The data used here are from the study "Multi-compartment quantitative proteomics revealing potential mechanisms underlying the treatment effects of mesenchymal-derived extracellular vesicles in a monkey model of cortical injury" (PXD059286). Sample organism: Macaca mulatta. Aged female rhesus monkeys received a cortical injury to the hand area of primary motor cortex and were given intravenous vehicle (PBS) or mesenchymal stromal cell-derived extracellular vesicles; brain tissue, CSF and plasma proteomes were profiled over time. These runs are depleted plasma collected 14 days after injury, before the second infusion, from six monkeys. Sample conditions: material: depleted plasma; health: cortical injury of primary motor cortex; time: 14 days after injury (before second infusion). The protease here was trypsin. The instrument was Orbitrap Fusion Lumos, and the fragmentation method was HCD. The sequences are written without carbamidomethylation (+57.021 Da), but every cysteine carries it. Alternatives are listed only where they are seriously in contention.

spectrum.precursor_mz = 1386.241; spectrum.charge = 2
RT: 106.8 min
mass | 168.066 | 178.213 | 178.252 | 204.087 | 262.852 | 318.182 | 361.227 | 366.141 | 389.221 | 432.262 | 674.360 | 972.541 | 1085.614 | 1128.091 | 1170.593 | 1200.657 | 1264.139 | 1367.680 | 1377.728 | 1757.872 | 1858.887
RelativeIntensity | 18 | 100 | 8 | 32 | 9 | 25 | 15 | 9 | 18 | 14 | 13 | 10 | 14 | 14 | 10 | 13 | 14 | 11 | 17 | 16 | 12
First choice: LFGAKPVSLTGKQEDDLANINQWVK [90%]
Modifications: none; Formula: C125H199N33O38; Bonds covered: 9 of 24; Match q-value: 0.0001; Order not fixed by the main ion series: L1-G3, P6-T10, G11-D15, A18-I20, N21-Q22, W23-K25
Peak labels: 318.182 b3 | 389.221 b4 | 1377.728 prec-NH3++ | 1757.872 y15 | 361.227 a4 | 432.262 y3 | 1128.091 y20++ | 1085.614 y9 | 1200.657 y10 | 674.360 y5 | 1170.593 b22++ | 972.541 y8